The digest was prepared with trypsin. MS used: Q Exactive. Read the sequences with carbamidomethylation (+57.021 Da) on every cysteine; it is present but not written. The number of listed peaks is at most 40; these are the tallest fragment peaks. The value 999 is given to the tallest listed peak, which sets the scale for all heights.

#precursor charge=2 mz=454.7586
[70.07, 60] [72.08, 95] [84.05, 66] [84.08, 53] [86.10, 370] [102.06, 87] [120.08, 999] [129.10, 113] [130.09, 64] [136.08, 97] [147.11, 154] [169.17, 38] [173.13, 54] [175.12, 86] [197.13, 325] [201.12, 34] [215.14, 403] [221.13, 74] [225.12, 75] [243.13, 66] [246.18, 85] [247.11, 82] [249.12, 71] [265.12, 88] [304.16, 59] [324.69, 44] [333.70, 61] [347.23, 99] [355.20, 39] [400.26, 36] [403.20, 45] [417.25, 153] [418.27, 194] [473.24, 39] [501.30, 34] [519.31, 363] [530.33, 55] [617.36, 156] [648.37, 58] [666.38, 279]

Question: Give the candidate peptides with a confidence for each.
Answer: ELFTATVK 99%

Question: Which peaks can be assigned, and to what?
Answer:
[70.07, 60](none) [72.08, 95](V immonium) [84.05, 66](E-H2O immonium) [84.08, 53](K-NH3 immonium) [86.10, 370](L/I immonium) [102.06, 87](a1) [120.08, 999](F immonium) [129.10, 113](y1-H2O) [130.09, 64](y1-NH3) [136.08, 97](none) [147.11, 154](y1) [169.17, 38](none) [173.13, 54](none) [175.12, 86](none) [197.13, 325](none) [201.12, 34](y4-NH3++) [215.14, 403](a2) [221.13, 74](int. FT-CO) [225.12, 75](b2-H2O) [243.13, 66](b2) [246.18, 85](y2) [247.11, 82](none) [249.12, 71](int. FT) [265.12, 88](none) [304.16, 59](none) [324.69, 44](y6-H2O++) [333.70, 61](y6++) [347.23, 99](y3) [355.20, 39](none) [400.26, 36](y4-H2O) [403.20, 45](none) [417.25, 153](none) [418.27, 194](y4) [473.24, 39](b4-H2O) [501.30, 34](y5-H2O) [519.31, 363](y5) [530.33, 55](none) [617.36, 156](none) [648.37, 58](y6-H2O) [666.38, 279](y6)

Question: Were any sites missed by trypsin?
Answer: Zero.

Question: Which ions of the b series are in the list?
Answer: b2.

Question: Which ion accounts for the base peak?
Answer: m/z 120.08, ion F immonium, the immonium ion of phenylalanine.